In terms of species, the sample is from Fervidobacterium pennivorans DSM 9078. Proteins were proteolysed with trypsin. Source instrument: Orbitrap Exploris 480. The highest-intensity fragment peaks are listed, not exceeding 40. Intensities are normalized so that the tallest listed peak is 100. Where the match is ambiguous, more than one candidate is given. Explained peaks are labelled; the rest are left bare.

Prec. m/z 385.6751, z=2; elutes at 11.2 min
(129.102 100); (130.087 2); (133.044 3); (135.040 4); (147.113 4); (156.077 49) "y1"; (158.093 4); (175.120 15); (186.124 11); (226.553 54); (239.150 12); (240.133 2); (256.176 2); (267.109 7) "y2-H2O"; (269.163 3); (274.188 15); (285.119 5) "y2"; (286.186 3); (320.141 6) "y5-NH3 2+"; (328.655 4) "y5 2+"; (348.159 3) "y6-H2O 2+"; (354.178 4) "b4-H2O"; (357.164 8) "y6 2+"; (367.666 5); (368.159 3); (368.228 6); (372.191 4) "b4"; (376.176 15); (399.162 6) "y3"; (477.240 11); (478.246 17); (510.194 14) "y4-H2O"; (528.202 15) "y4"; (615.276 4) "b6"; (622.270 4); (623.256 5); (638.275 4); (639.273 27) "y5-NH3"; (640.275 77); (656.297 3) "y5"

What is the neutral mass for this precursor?
769.336 Da, from (m/z − 1.00728) × 2.

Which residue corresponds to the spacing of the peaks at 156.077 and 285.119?
Gap of 129.042 observed, consistent with residue mass 129.043 for glutamate (E).

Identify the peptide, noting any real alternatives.
#1 GGKENEH | 0.99

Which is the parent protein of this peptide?
L-lysine 2,3-aminomutase (Ferpe_0541, H9UAY6), residues 421 to 427.